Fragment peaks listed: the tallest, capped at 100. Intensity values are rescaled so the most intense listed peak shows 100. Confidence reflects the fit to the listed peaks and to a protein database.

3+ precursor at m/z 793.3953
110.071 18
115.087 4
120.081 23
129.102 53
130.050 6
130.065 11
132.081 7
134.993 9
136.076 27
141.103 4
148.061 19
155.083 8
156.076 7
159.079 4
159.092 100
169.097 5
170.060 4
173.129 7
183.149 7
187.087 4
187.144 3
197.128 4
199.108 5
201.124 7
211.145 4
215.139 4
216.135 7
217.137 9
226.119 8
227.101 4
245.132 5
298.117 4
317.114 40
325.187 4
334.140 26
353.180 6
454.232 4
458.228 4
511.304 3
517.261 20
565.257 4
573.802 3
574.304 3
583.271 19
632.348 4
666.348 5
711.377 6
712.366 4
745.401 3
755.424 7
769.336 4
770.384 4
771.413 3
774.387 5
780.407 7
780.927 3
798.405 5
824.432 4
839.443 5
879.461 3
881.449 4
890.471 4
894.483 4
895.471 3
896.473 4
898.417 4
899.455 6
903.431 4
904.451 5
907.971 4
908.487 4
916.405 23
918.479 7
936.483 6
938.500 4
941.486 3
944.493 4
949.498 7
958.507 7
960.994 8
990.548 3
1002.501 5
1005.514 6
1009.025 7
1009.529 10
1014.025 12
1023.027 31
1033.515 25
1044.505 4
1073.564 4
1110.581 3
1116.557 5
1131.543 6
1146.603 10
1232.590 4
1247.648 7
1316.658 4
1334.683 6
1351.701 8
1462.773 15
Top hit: PGISRIMYDLTSKPPGTTEWE
Estimated confidence: 99%
Competing matches: none in contention
Chemical formula: C106H164N26O34S
Cleavages seen: 14 of 20
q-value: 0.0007
Source protein: GMP synthase [glutamine-hydrolyzing] (GMPS, P49915)
Order taken from the database: P1-G2, I3-R5, I6-M7, P15-T17
Explained peaks: 159.092 (imm(W)) | 1023.027 (b19(2+)) | 136.076 (imm(Y)) | 334.140 (y2) | 1033.515 (b9) | 916.405 (y8) | 517.261 (b9(2+)) | 148.061 (y1) | 583.271 (int. PPGTTE) | 1462.773 (b13) | 1014.025 (b19-H2O(2+)) | 1146.603 (b10) | 217.137 (int. IM-CO) | 155.083 (b2) | 918.479 (b8) | 173.129 (int. IS-CO) | 949.498 (b18-H2O(2+)) | 755.424 (b7) | 201.124 (int. IS) | 1247.648 (b11) | 216.135 (int. SK) | 958.507 (b18(2+)) | 780.407 (b14(2+)) | 130.050 (y1-H2O) | 1334.683 (b12) | 1005.514 (a9) | 899.455 (b17-NH3(2+)) | 1131.543 (y10) | 353.180 (int. PPGT) | 245.132 (int. IM) | 454.232 (int. PPGTT) | 1232.590 (y11) | 1316.658 (b12-H2O) | 197.128 (int. LT-H2O) | 215.139 (int. LT) | 159.079 (int. GT) | 1044.505 (y9) | 907.971 (b17(2+)) | 574.304 (b10(2+) 13C) | 187.144 (int. LT-CO) | 573.802 (b10(2+)) | 511.304 (b5) | 771.413 (b14-H2O(2+))

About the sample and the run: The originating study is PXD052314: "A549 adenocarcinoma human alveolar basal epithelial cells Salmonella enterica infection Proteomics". Species in the dataset: Escherichia coli and Homo sapiens. A549 cells infected with Salmonella enterica; MAPP proteasome-peptide isolation, proteasome pull-down and whole-cell extract; trypsin digestion for shotgun; label-free LC-MS/MS on Orbitrap Exploris 480. The sample: strain: A549; material: cells. No protease was added before measurement. The instrument was Orbitrap Exploris 480, and the fragmentation method was HCD.